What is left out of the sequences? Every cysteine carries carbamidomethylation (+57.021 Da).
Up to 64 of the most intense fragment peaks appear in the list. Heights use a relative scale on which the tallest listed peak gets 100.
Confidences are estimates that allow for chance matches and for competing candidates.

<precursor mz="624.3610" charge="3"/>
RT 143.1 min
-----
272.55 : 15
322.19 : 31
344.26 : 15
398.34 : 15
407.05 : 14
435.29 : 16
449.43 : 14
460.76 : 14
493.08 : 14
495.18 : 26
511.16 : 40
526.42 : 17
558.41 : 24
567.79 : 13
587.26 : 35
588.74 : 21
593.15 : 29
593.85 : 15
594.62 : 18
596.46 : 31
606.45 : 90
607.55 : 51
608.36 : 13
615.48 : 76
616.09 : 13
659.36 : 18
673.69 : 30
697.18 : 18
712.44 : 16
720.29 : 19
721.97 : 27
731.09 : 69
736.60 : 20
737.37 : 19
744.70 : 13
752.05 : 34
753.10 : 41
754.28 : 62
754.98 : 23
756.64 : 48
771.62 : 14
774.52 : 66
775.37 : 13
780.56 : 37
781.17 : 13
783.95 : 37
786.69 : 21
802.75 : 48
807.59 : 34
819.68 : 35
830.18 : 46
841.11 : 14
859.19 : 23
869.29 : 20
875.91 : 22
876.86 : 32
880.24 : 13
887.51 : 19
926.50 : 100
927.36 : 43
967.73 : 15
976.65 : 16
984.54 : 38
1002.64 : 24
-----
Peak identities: 659.36 [y5]; 774.52 [y6 +D]; 887.51 [y7 +L]; 1002.64 [y8 +D]; 558.41 [y9(2+) +I]; 780.56 [y13(2+)]; 830.18 [y14(2+) +V]; 756.64 [b7]; 435.29 [b8(2+) +I]; 984.54 [b9 +D]; 753.10 [b13(2+)]; 802.75 [b14(2+) +V]; 859.19 [b15(2+) +L]; 493.08 [b9(2+) or y8-18(2+)]; 775.37 [y6+i]
Candidate peptides:
1. VLVPLAYIDLDEYVLK(+8) | 50%
2. VIVPLAYIDLDEYVLK(+8) | 50%
Neutral mass: 1870.061 Da

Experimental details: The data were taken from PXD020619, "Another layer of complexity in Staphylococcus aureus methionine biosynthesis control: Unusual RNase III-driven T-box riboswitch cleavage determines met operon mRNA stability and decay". The sample analysed here came from Staphylococcus aureus subsp. aureus str. Newman. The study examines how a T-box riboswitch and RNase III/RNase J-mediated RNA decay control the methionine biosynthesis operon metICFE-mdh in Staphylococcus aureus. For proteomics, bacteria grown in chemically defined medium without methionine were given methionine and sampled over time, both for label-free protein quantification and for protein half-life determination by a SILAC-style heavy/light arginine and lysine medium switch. Cleaved with trypsin. The data were collected using CID fragmentation. Fragment m/z values are accurate only to about 0.5.